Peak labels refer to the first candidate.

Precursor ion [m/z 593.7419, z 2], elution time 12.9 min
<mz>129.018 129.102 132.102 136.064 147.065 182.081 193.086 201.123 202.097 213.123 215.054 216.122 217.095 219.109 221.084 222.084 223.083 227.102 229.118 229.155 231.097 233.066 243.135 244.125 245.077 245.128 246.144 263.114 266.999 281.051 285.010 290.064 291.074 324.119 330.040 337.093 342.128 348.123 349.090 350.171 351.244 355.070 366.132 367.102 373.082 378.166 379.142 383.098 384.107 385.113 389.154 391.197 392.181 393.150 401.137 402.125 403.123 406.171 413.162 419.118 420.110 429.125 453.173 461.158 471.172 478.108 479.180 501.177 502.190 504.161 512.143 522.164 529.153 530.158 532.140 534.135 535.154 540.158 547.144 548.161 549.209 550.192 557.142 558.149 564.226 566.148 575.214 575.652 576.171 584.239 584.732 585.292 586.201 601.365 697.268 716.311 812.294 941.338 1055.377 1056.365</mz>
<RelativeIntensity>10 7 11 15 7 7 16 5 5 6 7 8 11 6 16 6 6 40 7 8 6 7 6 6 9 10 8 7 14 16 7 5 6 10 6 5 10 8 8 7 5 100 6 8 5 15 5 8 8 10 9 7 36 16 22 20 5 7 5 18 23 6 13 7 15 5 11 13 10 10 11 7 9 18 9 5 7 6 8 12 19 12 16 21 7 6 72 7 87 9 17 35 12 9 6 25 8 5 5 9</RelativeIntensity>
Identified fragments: 132.10 (y1 +L) | 246.14 (y2 +N) | 716.31 (y6) | 245.08 (b2 +ED) | 342.13 (b3 +P) | 471.17 (b4 +E) | 697.27 (b6 +PE) | 812.29 (b7 +D) | 941.34 (b8 +E) | 1055.38 (b9 +N) | 229.12 (y2-NH3) | 324.12 (b3-H2O) | 584.73 (precursor-H2O++)
Call: EDPEPEDENL, 90%
PTMs: none
Molecular formula: C48H71N11O24
Theoretical neutral mass: 1185.4673 Da
Mass error: +1.6 ppm
Explained intensity: 11%
Backbone bonds with an ion: 7 of 9
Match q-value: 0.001
Residues whose order the peaks leave open: E1-D2, P5-E6

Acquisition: The sample analysed here came from Homo sapiens. Conditions of this sample: strain: A375; material: melanoma cells; genotype: wild type; extract: MHC class I immunopeptides (mild acid elution); method: Orbitrap Astral, data dependent acquisition. These are peptides measured without any protease digest. The spectra were recorded with HCD fragmentation.